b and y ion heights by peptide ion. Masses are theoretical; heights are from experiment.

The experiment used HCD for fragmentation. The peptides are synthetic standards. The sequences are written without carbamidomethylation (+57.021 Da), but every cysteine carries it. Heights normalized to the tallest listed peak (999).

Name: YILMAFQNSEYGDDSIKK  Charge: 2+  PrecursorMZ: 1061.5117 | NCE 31
	[277.155,999] b(2)
	[390.239,709] b(3)
	[1255.580,280] y(11)
	[762.399,250] y(7)
	[925.463,250] y(8)
	[1141.537,210] y(10)
	[275.208,200] y(2)
	[1530.707,200] y(13)
	[590.351,190] y(5)
	[923.438,180] y(16)++
	[475.324,170] y(4)
	[866.896,140] y(15)++
	[521.279,130] b(4)
	[1383.639,120] y(12)
	[592.316,110] b(5)
	[1054.505,100] y(9)
	[147.113,90] y(1)
	[801.376,90] y(14)++
	[1532.673,80] b(13)
	[1601.744,80] y(14)
	[705.378,60] y(6)
	[739.385,60] b(6)
	[765.857,30] y(13)++
	[979.980,20] y(17)++

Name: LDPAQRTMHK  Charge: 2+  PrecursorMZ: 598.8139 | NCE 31
	[484.758,999] y(8)++
	[968.509,90] y(8)
	[542.272,70] y(9)++
	[147.113,60] y(1)
	[284.172,50] y(2)
	[229.118,40] b(2)
	[913.456,40] b(8)
	[525.761,30] b(9)++
	[800.420,30] y(6)
	[871.457,30] y(7)
	[1050.515,30] b(9)
	[436.232,10] y(7)++
	[672.361,10] y(5)

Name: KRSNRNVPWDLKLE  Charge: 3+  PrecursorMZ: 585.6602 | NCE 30
	[627.329,999] b(10)++
	[747.918,789] b(12)++
	[683.871,480] b(11)++
	[261.145,260] y(2)
	[148.060,220] y(1)
	[692.373,180] y(11)++
	[502.324,70] y(4)
	[389.239,50] y(3)
	[569.815,50] b(9)++
	[804.460,50] b(13)++
	[428.249,40] b(7)++
	[321.693,20] b(5)++
	[378.715,10] b(6)++
	[735.889,10] y(12)++
	[900.483,10] y(7)

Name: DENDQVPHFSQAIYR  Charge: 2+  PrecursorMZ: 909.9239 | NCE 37
	[1118.574,999] y(9)
	[884.462,270] y(7)
	[474.147,240] b(4)
	[245.077,210] b(2)
	[737.394,190] y(6)
	[511.264,140] y(8)++
	[1021.521,110] y(8)
	[359.120,70] b(3)
	[175.119,60] y(1)
	[1217.643,60] y(10)
	[602.205,50] b(5)

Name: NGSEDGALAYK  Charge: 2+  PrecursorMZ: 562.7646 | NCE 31
	[737.383,999] y(7)
	[622.356,769] y(6)
	[866.425,669] y(8)
	[310.176,629] y(2)
	[172.072,579] b(2)
	[381.213,559] y(3)
	[953.457,460] y(9)
	[147.113,410] y(1)
	[494.297,320] y(4)
	[1010.479,250] y(10)
	[259.104,200] b(3)
	[565.334,110] y(5)
	[388.146,20] b(4)
	[503.173,20] b(5)
	[744.316,10] b(8)

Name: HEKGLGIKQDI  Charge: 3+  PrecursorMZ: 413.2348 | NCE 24
	[553.801,999] b(10)++
	[132.102,240] y(1)
	[496.288,230] b(9)++
	[673.388,230] y(6)
	[283.158,150] b(5)++
	[503.282,150] y(4)
	[267.109,110] b(2)
	[432.259,110] b(8)++
	[247.129,100] y(2)
	[368.211,70] b(7)++
	[550.819,70] y(10)++
	[735.415,70] b(7)
	[395.204,50] b(3)
	[616.366,50] y(5)
	[565.309,40] b(5)
	[622.331,40] b(6)
	[311.669,30] b(6)++
	[375.187,30] y(3)
	[452.225,30] b(4)
	[863.510,30] b(8)
	[308.687,20] y(5)++
	[337.198,20] y(6)++
	[393.740,20] y(7)++
	[226.616,10] b(4)++

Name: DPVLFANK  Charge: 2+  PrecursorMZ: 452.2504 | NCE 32
	[479.261,999] y(4)
	[592.345,979] y(5)
	[261.156,869] y(2)
	[332.193,769] y(3)
	[213.087,679] b(2)
	[312.155,599] b(3)
	[691.414,539] y(6)
	[394.737,250] y(7)++
	[147.113,210] y(1)
	[425.239,120] b(4)
	[788.466,30] y(7)
	[572.308,20] b(5)

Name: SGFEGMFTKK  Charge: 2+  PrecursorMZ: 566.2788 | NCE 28
	[711.386,999] y(6)
	[840.428,809] y(7)
	[494.252,519] y(8)++
	[522.763,350] y(9)++
	[292.129,290] b(3)
	[147.113,160] y(1)
	[987.497,160] y(8)
	[145.061,110] b(2)
	[376.255,110] y(3)
	[275.208,100] y(2)
	[523.324,100] y(4)
	[421.172,90] b(4)
	[654.364,90] y(5)
	[420.718,60] y(7)++
	[1044.518,50] y(9)
	[609.234,30] b(6)
	[478.193,20] b(5)
	[756.302,20] b(7)
	[857.350,20] b(8)
	[985.445,20] b(9)

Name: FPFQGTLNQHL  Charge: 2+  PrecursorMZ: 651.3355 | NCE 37
	[245.128,999] b(2)
	[269.161,989] y(2)
	[782.416,619] y(7)
	[1057.542,320] y(9)
	[511.262,290] y(4)
	[624.346,220] y(5)
	[392.197,160] b(3)
	[910.474,140] y(8)
	[397.219,130] y(3)
	[577.801,130] y(10)++
	[520.255,120] b(4)
	[725.394,100] y(6)
	[678.325,80] b(6)
	[905.452,80] b(8)
	[1033.510,80] b(9)
	[791.409,60] b(7)
	[529.275,50] y(9)++
	[577.277,40] b(5)
	[1154.595,30] y(10)
	[132.102,20] y(1)

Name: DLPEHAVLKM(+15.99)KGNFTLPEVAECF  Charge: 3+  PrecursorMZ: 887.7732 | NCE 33
	[326.117,999] y(2)
	[326.171,340] b(3)
	[166.086,240] y(1)
	[663.310,170] b(6)
	[762.378,160] b(7)
	[905.980,160] b(16)++
	[592.273,100] b(5)
	[875.462,100] b(8)
	[1019.027,100] b(18)++
	[229.118,80] b(2)
	[851.360,60] y(7)
	[455.159,50] y(3)
	[849.438,40] b(15)++
	[954.506,30] b(17)++
	[1068.562,30] b(19)++
	[1168.601,30] b(21)++
	[625.265,20] y(5)
	[1003.557,20] b(9)
	[1104.080,20] b(20)++
	[455.214,10] b(4)
	[798.914,10] b(14)++

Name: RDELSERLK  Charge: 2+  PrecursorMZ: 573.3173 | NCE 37
	[443.723,999] b(7)++
	[730.337,529] b(6)
	[874.499,441] y(7)
	[272.135,426] b(2)
	[745.457,382] y(6)
	[401.178,353] b(3)
	[147.113,338] y(1)
	[416.298,323] y(3)
	[989.526,323] y(8)
	[500.265,235] b(8)++
	[514.262,220] b(4)
	[601.294,220] b(5)
	[632.373,191] y(5)
	[260.197,162] y(2)
	[999.522,132] b(8)
	[545.341,59] y(4)
	[495.267,29] y(8)++
	[886.438,29] b(7)